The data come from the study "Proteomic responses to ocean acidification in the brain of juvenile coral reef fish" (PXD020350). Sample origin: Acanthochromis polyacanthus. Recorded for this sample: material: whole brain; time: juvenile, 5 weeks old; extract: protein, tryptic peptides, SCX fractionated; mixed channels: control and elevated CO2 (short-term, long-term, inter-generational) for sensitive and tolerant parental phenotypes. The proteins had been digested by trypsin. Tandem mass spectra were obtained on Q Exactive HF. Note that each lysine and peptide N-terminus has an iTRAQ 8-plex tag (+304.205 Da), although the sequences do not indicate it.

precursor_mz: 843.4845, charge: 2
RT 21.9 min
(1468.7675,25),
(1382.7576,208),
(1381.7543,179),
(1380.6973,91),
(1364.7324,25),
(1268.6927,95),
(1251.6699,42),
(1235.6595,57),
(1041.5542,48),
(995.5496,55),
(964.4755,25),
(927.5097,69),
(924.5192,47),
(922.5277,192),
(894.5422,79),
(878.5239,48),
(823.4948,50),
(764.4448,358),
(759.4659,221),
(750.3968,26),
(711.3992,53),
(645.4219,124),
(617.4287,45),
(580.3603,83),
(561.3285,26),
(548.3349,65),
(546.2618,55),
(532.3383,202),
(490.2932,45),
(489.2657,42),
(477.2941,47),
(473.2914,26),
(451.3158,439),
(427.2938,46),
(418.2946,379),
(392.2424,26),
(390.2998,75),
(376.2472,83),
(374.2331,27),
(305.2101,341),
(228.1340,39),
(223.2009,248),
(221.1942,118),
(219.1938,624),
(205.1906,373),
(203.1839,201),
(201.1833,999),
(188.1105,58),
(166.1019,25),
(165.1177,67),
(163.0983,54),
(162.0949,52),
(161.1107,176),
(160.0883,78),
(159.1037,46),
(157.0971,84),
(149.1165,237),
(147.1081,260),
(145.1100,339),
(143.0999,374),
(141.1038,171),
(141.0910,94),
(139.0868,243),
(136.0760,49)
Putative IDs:
#1 INLNYPSEK [99%]
Modifications: only the fixed ones | Theoretical neutral mass: 1684.9609 Da | Matched intensity: 30% | Backbone bonds with an ion: 7 of 8 | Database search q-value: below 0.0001 | Order not fixed by the main ion series: P6-S7
Explained peaks: y1 at 451.3158 | b1 at 418.2946 | y4 at 764.4448 | whole tag at 305.2101 | b4 at 759.4659 | b2 at 532.3383 | b5 at 922.5277 | b3 at 645.4219 | y8 at 1268.6927 | y2 at 580.3603 | a1 at 390.2998 | y5 at 927.5097 | b8 at 1235.6595 | Y immonium at 136.0760 | y6 at 1041.5542 | a3 at 617.4287